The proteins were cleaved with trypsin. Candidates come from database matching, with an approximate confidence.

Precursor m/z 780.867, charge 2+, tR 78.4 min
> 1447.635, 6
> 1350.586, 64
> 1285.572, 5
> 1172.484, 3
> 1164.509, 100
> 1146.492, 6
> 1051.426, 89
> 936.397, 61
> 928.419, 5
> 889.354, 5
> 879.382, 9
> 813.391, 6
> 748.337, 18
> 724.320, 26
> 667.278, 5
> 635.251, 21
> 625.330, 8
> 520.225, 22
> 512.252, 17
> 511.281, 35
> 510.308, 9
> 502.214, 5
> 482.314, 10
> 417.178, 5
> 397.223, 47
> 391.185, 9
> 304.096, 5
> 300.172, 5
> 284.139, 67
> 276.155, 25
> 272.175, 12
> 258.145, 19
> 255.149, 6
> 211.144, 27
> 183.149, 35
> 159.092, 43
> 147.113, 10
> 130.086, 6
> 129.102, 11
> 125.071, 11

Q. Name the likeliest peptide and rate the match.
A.
1) LPWLDGMLDEDEK: very strong

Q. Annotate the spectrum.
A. y1-18 (129.102); y1-17 (130.086); y1 (147.113); imm. W (159.092); a2 (183.149); b2 (211.144); y2-18 (258.145); internal-WL-28 (272.175); y2 (276.155); internal-PW (284.139); internal-WL (300.172); internal-DGM (304.096); y3 (391.185); b3 (397.223); internal-LDGM (417.178); a4 (482.314); y4-18 (502.214); b4 (510.308); internal-PWLD (512.252); y4 (520.225); b5 (625.330); y5 (635.251); y11-17^2 (667.278); y12^2 (724.320); y6 (748.337); b7 (813.391); y7 (879.382); y8 (936.397); y9 (1051.426); y10-18 (1146.492); y10 (1164.509); b11 (1285.572); y11 (1350.586); y12 (1447.635)

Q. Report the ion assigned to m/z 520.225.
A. The peak at m/z 520.225 is y4: the last 4 residues (EDEK), charge 1+.

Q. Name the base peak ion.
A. That peak, m/z 1164.509, is y10: the last 10 residues (LDGMLDEDEK), charge 1+.

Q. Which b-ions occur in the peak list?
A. b2, b3, b4, b5, b7 and b11.